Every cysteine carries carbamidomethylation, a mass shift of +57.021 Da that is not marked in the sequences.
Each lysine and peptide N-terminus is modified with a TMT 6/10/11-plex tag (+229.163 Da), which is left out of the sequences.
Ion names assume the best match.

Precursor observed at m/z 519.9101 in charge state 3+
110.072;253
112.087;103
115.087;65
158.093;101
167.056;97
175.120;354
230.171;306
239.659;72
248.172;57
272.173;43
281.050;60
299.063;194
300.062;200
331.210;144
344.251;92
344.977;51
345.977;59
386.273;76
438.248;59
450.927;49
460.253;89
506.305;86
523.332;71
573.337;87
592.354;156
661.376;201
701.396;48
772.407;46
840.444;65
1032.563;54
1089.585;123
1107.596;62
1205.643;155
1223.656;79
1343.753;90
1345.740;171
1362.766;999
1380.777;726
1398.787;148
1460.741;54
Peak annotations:
  175.120 y(1)
  331.210 y(3)
  460.253 y(4)
  573.337 y(5)
  701.396 y(6)
  386.273 b(1)
  523.332 b(2)
  158.093 y(1)-NH3
  506.305 b(2)-NH3
  592.354 b(3)-H3PO4
  110.072 immonium H
  112.087 immonium R-NH3
  230.171 cleaved tag
Match: RHS(+79.97)S(+79.97)QIEGVR, probability 0.99
PTMs: phosphorylation on S3 and phosphorylation on S4
Chemical formula: C55[13C]4H103N20[15N]O24P2
Mass error: +1.3 ppm
Cleavages seen: 7 of 9
Protein match: Bromodomain and WD repeat-containing protein 3 (BRWD3, Q6RI45)
Position in protein: 700-709
Protein's organism: Homo sapiens
Neutral mass: 1556.708 Da

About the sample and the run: Species of origin: Homo sapiens. Conditions of this sample: strain: iPSC line with NKX2-1 GFP and SFTPC tdTomato reporters; material: iPSC-derived alveolar epithelial type 2 cells; genotype: doxycycline-inducible KRAS G12D in AAVS1; extract: phosphopeptide enrichment; tmt mix: doxycycline vs vehicle. Cleaved with trypsin. Acquisition was done on Q Exactive HF-X. Peaks come from MaxQuant's processed lists, in which most multiply charged fragments are given as 1+.